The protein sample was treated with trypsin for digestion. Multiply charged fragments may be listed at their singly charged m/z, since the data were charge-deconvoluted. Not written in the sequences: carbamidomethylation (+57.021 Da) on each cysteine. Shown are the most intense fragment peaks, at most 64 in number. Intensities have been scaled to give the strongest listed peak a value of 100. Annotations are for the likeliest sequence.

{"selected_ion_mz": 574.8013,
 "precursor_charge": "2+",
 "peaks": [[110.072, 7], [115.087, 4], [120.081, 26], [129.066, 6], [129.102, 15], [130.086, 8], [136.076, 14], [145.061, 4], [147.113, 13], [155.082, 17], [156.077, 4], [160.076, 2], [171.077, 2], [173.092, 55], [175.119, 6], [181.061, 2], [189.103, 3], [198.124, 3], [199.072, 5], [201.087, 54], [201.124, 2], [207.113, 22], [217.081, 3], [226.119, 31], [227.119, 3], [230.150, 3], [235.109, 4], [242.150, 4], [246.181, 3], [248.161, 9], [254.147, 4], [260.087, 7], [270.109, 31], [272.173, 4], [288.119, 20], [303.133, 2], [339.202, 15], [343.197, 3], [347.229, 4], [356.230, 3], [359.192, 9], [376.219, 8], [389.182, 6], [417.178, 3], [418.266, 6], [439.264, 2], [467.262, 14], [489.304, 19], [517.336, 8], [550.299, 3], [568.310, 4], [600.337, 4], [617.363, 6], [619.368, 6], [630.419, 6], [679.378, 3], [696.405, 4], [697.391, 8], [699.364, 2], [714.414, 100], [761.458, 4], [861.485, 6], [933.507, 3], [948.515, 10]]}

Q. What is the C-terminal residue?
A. Lysine, symbol K.

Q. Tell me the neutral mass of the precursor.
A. First m/z − 1.00728, then × 2: 1147.588 Da.

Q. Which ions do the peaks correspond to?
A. {"120.081": "immonium F", "129.102": "y1-H2O", "130.086": "y1-NH3", "147.113": "y1", "173.092": "a2", "198.124": "PQ-CO internal", "199.072": "ES-H2O internal", "201.087": "b2", "207.113": "SF-CO internal", "217.081": "ES internal", "226.119": "PQ internal", "230.150": "y2-H2O", "235.109": "SF internal", "242.150": "QL internal", "248.161": "y2", "270.109": "b3-H2O", "288.119": "b3", "339.202": "PQL internal", "343.197": "LQT internal", "359.192": "y3-NH3", "376.219": "y3", "417.178": "b4-H2O", "467.262": "PQLQ internal", "489.304": "y4", "568.310": "PQLQT internal", "600.337": "y5-NH3", "617.363": "y5", "696.405": "y6-H2O", "697.391": "y6-NH3", "714.414": "y6", "861.485": "y7", "948.515": "y8"}

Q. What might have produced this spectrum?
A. AESFPQLQTK
Match probability: 99%

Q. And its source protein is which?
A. Nucleoporin NUP188 (LOC118272324, A0A9R0EM54, Spodoptera frugiperda), residues 51 to 60 (shared; other genes: 1).

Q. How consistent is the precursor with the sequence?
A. The computed m/z is 574.8009; the error is therefore +0.6 ppm.